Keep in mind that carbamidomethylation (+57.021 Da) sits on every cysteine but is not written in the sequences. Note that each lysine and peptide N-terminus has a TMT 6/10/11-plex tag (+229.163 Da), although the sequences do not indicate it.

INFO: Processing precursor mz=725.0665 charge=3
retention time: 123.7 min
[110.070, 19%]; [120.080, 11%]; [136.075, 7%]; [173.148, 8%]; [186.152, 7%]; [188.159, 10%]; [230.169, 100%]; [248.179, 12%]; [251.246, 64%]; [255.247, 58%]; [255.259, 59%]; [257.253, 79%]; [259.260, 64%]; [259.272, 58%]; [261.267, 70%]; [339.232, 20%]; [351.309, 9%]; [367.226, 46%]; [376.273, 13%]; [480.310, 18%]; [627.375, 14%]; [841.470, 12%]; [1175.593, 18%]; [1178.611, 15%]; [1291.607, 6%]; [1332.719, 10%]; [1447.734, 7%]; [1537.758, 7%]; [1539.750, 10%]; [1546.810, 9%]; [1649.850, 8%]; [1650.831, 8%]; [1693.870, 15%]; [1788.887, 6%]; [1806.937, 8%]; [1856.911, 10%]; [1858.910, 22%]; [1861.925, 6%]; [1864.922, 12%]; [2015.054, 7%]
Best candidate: no confident match

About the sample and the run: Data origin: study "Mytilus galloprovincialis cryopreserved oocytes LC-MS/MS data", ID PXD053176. The sample under study is from Mytilus galloprovincialis. The protein sample was treated with trypsin for digestion. MS instrument: LTQ Orbitrap Elite.